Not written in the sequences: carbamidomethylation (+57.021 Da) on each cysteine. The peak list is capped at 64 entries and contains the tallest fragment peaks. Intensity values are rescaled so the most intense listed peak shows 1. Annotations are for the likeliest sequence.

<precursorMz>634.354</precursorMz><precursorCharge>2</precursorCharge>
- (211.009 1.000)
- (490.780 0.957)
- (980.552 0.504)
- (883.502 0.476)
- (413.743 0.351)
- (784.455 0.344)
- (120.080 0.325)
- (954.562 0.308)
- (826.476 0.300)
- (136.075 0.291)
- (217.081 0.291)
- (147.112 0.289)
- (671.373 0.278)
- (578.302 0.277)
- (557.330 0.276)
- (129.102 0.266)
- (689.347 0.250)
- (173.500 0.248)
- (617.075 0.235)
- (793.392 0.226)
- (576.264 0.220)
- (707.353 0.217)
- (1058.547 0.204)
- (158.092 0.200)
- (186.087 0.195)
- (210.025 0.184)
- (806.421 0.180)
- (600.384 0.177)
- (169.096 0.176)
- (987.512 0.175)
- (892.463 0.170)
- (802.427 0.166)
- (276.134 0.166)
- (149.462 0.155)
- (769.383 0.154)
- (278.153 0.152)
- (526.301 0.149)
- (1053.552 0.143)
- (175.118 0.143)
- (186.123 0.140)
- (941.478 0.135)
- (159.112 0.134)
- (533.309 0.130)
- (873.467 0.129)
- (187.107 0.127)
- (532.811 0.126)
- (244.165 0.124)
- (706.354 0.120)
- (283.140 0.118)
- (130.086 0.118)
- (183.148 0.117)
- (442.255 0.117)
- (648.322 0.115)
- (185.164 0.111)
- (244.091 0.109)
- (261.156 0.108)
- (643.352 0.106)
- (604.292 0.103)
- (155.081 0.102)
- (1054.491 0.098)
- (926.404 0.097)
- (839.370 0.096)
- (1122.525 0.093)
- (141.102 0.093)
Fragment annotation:
* 129.102 = y1-H2O
* 130.086 = y1-NH3
* 147.112 = y1
* 158.092 = a2
* 186.087 = b2
* 532.811 = y10-H2O^2+
* 533.309 = y10-H2O^2+ isotope
* 557.330 = y5
* 671.373 = y6
* 784.455 = y7
* 954.562 = y9
Best match: NAQGIINPIEAK - 0.99
Chemical formula: C55H94N16O18
Monoisotopic mass: 1266.6932 Da
Matched intensity: 18%
Protein: Tuftelin-interacting protein 11 (Tfip11, Q9ERA6)
Protein's organism: Mus musculus
Measured neutral mass: 1266.693 Da
Order not shown by the fragments: N1-A2, G4-I5, P8-A11
Looks chimeric with: LPANALLGEENK/2 at m/z 634.85, with y2 261.156, y5 576.264, y6 689.347, y7 802.427, y8 873.467, y9 987.512, y10 1058.547

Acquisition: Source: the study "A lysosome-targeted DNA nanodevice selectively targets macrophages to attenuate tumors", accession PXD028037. Derived from Mus musculus. Peptides were generated by digestion with trypsin. Instrument and fragmentation method: Orbitrap Fusion Lumos, HCD.